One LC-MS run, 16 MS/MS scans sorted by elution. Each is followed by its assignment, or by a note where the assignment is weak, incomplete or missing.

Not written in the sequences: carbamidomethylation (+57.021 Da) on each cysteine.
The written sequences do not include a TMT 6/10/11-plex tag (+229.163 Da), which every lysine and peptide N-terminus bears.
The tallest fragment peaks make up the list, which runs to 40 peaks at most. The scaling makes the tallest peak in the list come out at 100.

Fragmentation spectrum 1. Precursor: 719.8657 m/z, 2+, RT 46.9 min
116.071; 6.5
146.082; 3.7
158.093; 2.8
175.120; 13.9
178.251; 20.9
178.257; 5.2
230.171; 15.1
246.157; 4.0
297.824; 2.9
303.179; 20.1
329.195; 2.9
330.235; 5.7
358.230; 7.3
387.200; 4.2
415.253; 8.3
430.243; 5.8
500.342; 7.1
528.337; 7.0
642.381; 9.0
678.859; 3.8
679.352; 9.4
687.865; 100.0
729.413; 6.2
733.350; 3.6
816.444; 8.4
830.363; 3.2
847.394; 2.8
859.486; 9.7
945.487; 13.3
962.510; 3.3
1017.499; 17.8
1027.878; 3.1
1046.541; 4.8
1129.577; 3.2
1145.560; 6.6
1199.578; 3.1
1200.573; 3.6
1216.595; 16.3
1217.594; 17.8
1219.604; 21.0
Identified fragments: 687.865: parent-CH4SO^2, 1017.499: y10-CH4SO, 230.171: intact tag, 175.120: y1, 945.487: b7, 642.381: b4, 816.444: b6, 415.253: b2, 358.230: b1, 500.342: a3, 528.337: b3, 729.413: b5, 430.243: y4-CH4SO, 330.235: a1, 1046.541: b8, 246.157: y2, 733.350: y7-CH4SO, 1129.577: b9-CH4SO, 329.195: y3-CH4SO, 158.093: y1-NH3, 847.394: y8-CH4SO
Peptide candidates:
  QGINSSETM[Oxidation]AR (0.99)

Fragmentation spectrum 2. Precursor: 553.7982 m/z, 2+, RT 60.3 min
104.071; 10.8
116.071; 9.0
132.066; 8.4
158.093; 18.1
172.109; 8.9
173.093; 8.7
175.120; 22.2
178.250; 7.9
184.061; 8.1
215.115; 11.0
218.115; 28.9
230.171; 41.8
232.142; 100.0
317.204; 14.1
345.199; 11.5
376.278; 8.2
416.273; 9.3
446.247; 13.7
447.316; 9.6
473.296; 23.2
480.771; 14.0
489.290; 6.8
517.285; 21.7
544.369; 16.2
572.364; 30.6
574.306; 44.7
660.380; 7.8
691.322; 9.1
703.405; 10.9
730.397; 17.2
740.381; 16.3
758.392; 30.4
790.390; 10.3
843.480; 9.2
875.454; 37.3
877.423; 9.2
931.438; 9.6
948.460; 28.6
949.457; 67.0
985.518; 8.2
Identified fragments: 232.142: y2, 230.171: intact tag, 875.454: b7, 572.364: b4, 473.296: b3, 175.120: y1, 158.093: y1-NH3, 544.369: a4, 317.204: b1, 215.115: y2-NH3, 703.405: b5, 790.390: y8, 416.273: b2, 691.322: y7
Peptide candidates:
  SVGVMGDGR (0.99)

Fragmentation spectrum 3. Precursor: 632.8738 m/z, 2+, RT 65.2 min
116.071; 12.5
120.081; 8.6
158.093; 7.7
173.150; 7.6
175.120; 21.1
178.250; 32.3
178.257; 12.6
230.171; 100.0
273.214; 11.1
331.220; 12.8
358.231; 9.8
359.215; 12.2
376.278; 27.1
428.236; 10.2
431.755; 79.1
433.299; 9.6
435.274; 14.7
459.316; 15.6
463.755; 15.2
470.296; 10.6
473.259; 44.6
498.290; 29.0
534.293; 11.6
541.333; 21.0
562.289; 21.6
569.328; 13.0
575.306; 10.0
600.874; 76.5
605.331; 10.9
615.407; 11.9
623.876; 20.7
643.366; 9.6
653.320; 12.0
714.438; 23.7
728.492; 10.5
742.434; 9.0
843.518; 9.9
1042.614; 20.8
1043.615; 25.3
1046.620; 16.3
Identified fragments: 230.171: intact tag, 600.874: parent-CH4SO^2, 473.259: b2, 376.278: y1, 714.438: a5, 459.316: y2-CH4SO, 615.407: y4-CH4SO, 728.492: y5-CH4SO, 843.518: y6-CH4SO, 358.231: b1, 643.366: b4, 742.434: b5
Peptide candidates:
  QDIGVM[Oxidation]K (0.90)

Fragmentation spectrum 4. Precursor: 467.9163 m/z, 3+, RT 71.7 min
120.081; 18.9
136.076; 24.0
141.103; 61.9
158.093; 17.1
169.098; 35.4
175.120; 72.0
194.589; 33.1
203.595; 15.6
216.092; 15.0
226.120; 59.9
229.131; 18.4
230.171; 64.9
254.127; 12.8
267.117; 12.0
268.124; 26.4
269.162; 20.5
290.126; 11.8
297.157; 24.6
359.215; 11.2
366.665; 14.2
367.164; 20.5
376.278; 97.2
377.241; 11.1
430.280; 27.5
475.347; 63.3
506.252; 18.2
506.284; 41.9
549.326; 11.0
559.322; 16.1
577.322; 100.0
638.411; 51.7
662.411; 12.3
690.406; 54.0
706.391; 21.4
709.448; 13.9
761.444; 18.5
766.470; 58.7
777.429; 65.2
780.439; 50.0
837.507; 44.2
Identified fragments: 376.278: y1, 230.171: intact tag, 120.081: imm F, 506.252: b2, 359.215: b1
Peptide candidates:
  EM[Oxidation]MNFQK (0.85)

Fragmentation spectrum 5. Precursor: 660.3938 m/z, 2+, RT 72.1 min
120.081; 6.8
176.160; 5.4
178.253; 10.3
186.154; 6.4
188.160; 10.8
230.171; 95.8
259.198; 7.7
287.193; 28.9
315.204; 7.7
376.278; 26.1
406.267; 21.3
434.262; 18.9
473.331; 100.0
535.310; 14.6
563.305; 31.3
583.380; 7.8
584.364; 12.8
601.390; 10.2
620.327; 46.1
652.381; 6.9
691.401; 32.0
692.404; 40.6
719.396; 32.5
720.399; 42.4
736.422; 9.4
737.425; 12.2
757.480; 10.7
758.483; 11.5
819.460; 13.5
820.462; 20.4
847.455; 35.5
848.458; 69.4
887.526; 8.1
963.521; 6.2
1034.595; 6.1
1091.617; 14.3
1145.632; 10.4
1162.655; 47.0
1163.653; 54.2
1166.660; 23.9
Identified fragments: 473.331: y2, 230.171: intact tag, 620.327: b4, 847.455: b6, 719.396: b5, 691.401: a5, 563.305: b3, 287.193: b1, 376.278: y1, 406.267: a2, 434.262: b2, 535.310: a3, 819.460: a6, 584.364: y3-NH3, 757.480: y5, 601.390: y3, 583.380: y3-H2O, 259.198: a1, 120.081: imm F
Peptide candidates:
  GFEGVQPK (0.99)

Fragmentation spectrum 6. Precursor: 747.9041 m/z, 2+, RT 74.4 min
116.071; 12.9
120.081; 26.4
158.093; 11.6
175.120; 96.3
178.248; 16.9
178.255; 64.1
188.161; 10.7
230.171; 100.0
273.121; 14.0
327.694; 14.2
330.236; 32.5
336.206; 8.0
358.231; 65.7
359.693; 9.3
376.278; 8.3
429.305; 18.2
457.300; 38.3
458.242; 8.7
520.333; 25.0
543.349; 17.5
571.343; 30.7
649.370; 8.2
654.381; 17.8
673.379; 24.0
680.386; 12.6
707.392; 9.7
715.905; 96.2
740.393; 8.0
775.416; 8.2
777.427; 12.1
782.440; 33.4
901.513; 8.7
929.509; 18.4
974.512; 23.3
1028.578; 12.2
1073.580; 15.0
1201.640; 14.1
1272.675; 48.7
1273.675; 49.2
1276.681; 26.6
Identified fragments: 230.171: intact tag, 175.120: y1, 715.905: parent-CH4SO^2, 358.231: b1, 457.300: b2, 782.440: b5-CH4SO, 330.236: a1, 571.343: b3, 120.081: imm F, 974.512: y8-CH4SO, 929.509: b6-CH4SO, 429.305: a2, 654.381: b4-CH4SO, 543.349: a3, 1073.580: y9-CH4SO, 273.121: y2-NH3, 1028.578: b7-CH4SO, 777.427: y6, 158.093: y1-NH3, 649.370: y5
Peptide candidates:
  QVNM[Oxidation]QFVIDR (0.99)

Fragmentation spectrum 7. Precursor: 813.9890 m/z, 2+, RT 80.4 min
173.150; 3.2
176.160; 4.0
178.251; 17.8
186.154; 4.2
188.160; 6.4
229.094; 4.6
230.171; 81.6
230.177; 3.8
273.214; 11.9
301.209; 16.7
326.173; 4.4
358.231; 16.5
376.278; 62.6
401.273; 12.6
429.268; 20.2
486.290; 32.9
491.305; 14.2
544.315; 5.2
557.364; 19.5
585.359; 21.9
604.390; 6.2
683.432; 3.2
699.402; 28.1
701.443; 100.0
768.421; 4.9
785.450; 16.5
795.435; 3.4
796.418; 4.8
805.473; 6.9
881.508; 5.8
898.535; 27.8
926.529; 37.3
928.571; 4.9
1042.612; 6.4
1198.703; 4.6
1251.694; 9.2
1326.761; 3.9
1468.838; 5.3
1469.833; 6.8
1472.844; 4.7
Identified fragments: 701.443: y4, 230.171: intact tag, 376.278: y1, 926.529: b8, 486.290: b4, 699.402: b6, 898.535: a8, 585.359: b5, 429.268: b3, 557.364: a5, 301.209: b1, 358.231: b2, 491.305: y2, 401.273: a3, 273.214: a1, 1251.694: b11, 805.473: parent-NH3^2, 1042.612: y7, 604.390: y3, 928.571: y6, 796.418: b7-NH3, 1198.703: y9, 229.094: internal-NN, 326.173: internal-PLD, 1326.761: y11, 795.435: b7-H2O, 683.432: y4-H2O
Peptide candidates:
  AGAGVNNIPLDK (0.99)

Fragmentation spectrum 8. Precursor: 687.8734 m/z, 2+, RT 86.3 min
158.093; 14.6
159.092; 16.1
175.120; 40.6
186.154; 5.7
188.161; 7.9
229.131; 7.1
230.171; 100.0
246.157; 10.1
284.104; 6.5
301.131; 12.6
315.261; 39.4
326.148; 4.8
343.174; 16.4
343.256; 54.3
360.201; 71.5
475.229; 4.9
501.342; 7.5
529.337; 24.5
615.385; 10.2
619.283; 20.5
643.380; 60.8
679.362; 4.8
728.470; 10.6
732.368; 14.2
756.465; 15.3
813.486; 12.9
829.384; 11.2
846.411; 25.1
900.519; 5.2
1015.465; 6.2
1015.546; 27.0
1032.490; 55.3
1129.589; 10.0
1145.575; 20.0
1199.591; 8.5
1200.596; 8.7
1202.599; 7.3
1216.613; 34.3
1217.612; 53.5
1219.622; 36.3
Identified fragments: 230.171: intact tag, 360.201: y3, 643.380: b3, 1032.490: y9, 343.256: b1, 175.120: y1, 315.261: a1, 1015.546: b7, 846.411: y8, 529.337: b2, 619.283: y6, 343.174: y3-NH3, 159.092: imm W, 756.465: b4, 158.093: y1-NH3, 732.368: y7, 813.486: b5, 301.131: internal-WN, 829.384: y8-NH3, 728.470: a4, 615.385: a3, 246.157: y2, 1129.589: b8, 501.342: a2, 229.131: y2-NH3, 1015.465: y9-NH3, 900.519: b6, 475.229: y4, 679.362: parent-NH3^2
Peptide candidates:
  LWNIGSDNAR (0.99)

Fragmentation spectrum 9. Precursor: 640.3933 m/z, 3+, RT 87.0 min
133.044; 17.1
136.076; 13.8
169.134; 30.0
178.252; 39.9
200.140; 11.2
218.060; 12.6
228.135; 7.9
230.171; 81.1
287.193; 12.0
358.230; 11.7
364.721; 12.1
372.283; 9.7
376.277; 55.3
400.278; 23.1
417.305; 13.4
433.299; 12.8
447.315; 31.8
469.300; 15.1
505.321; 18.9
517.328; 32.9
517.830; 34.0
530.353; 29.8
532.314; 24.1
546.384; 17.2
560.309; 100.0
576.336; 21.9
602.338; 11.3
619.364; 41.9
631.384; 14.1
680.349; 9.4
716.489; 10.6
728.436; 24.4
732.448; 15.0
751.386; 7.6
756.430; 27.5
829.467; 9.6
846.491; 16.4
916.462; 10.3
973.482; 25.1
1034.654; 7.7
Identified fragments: 230.171: intact tag, 376.277: y1, 517.830: b5^2 13C, 517.328: b5^2, 530.353: y3, 631.384: b7^2, 433.299: y2, 716.489: b2-H2O
Peptide candidates:
  KFALDIDQPGK (0.99)

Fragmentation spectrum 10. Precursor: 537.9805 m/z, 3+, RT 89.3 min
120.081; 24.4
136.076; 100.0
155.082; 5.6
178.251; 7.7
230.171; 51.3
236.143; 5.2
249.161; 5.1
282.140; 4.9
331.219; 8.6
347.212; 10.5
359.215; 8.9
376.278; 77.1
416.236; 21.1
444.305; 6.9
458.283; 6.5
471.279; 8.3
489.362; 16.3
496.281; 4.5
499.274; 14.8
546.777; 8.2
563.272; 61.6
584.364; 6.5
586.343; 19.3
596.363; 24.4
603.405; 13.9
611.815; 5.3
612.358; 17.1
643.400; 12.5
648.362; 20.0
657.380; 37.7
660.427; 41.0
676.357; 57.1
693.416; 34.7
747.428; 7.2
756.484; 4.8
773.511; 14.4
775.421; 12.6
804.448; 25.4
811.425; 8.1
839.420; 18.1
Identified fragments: 136.076: imm Y, 376.278: y1, 563.272: b3, 676.357: b4, 230.171: intact tag, 660.427: y4, 416.236: b2, 648.362: a4, 839.420: b5, 612.358: b4-CH4SO, 489.362: y2, 499.274: b3-CH4SO, 773.511: y5, 603.405: y3, 775.421: b5-CH4SO, 643.400: y4-NH3, 359.215: b1, 331.219: a1, 811.425: a5, 756.484: y5-NH3
Peptide candidates:
  EGM[Oxidation]LYLGNIK (0.99)

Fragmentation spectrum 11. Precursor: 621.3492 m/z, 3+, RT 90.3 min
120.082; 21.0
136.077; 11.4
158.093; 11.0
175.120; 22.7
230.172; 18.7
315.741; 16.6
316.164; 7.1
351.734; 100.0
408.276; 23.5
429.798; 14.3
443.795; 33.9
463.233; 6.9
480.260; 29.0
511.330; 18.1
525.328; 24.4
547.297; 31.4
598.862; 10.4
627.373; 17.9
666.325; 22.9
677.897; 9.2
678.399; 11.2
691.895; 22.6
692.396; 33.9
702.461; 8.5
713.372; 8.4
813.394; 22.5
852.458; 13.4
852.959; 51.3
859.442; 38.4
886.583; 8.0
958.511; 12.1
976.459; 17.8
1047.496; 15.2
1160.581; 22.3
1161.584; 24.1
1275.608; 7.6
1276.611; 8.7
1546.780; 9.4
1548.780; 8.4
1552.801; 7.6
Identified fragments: 351.734: b2^2, 443.795: b4^2, 692.396: b8^2 13C, 480.260: y4, 525.328: b5^2, 1161.584: y10 13C, 408.276: b3^2, 666.325: y6, 175.120: y1, 691.895: b8^2, 813.394: y7, 1160.581: y10, 120.082: imm F, 230.172: intact tag, 627.373: b7^2, 976.459: y8, 1047.496: y9, 136.077: imm Y, 158.093: y1-NH3, 598.862: b6^2, 1276.611: y11 13C, 702.461: b2, 886.583: b4, 1275.608: y11, 316.164: y3-NH3, 463.233: y4-NH3
Peptide candidates:
  KDLAYFGEFGTR (0.99)

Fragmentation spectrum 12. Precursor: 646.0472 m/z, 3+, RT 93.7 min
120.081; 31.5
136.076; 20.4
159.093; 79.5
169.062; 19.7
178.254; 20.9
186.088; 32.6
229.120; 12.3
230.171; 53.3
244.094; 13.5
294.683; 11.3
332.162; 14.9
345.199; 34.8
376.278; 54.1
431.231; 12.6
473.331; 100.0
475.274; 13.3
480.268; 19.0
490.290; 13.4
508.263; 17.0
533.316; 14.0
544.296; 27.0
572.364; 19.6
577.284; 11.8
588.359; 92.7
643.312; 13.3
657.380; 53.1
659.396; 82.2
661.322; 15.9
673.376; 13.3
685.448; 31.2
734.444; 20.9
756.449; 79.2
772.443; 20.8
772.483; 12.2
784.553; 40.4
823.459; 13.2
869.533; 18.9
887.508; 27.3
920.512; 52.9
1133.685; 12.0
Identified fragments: 588.359: y3, 376.278: y1, 230.171: intact tag, 685.448: b5, 136.076: imm Y, 572.364: b4, 294.683: y3^2
Peptide candidates:
  VSVGIVGTGSYVPDK (0.90)

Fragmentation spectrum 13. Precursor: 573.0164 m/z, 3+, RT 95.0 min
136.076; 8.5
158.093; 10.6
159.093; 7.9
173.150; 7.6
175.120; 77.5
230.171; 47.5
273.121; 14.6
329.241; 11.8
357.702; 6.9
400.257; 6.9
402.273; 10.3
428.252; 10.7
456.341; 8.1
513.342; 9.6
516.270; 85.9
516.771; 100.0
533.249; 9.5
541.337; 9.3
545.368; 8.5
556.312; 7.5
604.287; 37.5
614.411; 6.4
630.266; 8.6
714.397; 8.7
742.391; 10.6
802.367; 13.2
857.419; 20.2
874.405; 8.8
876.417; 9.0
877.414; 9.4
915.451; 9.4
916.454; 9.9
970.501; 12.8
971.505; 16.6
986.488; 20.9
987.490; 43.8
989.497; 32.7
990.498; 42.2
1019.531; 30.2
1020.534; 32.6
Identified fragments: 230.171: intact tag, 614.411: b4
Peptide candidates:
  ALSLVTVADGQGK (0.60)
  IASLSNITAISAGLR with an M+1 precursor (0.10)
Another sequence also explains some of the peaks.

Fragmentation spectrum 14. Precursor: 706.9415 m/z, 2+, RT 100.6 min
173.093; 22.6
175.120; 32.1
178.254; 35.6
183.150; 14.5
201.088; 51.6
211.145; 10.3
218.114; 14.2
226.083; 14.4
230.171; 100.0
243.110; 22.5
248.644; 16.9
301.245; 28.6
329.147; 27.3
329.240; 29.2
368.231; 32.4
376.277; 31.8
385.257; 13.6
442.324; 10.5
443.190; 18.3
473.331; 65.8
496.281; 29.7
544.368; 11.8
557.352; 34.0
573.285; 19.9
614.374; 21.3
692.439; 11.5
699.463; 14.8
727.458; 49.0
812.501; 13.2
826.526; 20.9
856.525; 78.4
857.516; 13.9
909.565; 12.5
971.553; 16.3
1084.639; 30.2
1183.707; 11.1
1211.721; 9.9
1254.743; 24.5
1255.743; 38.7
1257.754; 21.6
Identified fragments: 230.171: intact tag, 856.525: y8, 727.458: b5, 557.352: b3, 368.231: y3-NH3, 175.120: y1, 1084.639: y10, 329.240: b1, 301.245: a1, 614.374: b4, 826.526: b6, 971.553: y9, 699.463: a5, 385.257: y3, 909.565: b7-H2O, 442.324: b2
Peptide candidates:
  VLDGLVTTPIR (0.99)

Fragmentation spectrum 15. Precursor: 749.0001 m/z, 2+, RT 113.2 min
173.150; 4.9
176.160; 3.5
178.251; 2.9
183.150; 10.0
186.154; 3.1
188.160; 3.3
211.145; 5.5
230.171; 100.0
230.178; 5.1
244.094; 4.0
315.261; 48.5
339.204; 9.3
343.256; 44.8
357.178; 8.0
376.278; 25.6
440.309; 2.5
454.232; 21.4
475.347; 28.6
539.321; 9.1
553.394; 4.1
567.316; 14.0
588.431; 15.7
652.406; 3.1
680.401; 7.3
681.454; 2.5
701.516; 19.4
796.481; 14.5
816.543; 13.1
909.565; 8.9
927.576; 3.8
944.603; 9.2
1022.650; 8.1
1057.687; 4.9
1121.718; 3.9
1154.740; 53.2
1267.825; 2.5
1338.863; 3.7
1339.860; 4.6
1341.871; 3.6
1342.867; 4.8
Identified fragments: 230.171: intact tag, 1154.740: y8, 315.261: a1, 343.256: b1, 475.347: y2, 376.278: y1, 454.232: internal-PLQD, 701.516: y4, 588.431: y3, 796.481: b5, 567.316: internal-PLQDL, 816.543: y5, 183.150: internal-PL-CO, 339.204: internal-PLQ, 944.603: y6, 909.565: b6, 1022.650: b7, 357.178: internal-LQD, 680.401: internal-PLQDLI, 211.145: internal-PL, 1057.687: y7, 553.394: b3, 244.094: internal-QD, 1121.718: b8, 927.576: y6-NH3, 681.454: b4, 440.309: b2
Peptide candidates:
  IPLQDLIVK (0.99)

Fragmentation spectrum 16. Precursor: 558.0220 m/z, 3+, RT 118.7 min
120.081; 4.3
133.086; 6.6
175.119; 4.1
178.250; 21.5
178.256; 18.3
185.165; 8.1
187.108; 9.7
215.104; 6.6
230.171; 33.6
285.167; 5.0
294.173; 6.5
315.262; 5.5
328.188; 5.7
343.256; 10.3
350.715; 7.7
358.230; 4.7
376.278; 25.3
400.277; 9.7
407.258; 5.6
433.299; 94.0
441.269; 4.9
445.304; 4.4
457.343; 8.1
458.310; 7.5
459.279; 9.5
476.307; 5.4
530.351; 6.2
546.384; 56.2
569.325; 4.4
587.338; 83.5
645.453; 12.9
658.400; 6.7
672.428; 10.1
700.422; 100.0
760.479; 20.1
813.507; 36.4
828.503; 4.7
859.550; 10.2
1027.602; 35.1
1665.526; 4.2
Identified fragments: 700.422: b5, 433.299: y2, 587.338: b4, 546.384: y3, 813.507: b6, 1027.602: b8, 230.171: intact tag, 376.278: y1, 760.479: y5, 645.453: y4, 859.550: y6, 672.428: a5, 187.108: internal-VD-CO, 459.279: b3, 215.104: internal-VD, 328.188: internal-LVD, 441.269: b3-H2O, 358.230: b2, 569.325: b4-H2O
Peptide candidates:
  GATQLLVDVLGK (0.99)

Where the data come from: Sample organism: Desulfitobacterium hafniense DCB-2. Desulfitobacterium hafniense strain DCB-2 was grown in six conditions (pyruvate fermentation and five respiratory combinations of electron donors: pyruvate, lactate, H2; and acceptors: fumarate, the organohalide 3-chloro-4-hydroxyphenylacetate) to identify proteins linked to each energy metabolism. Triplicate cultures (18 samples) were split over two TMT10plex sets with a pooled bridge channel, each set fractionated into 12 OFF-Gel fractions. Experimental condition: strain: DCB-2; material: cells; extract: OFF-Gel peptide fraction; fraction: 06. Enzyme used for proteolysis: trypsin. Instrument and fragmentation method: Orbitrap Fusion Lumos, HCD.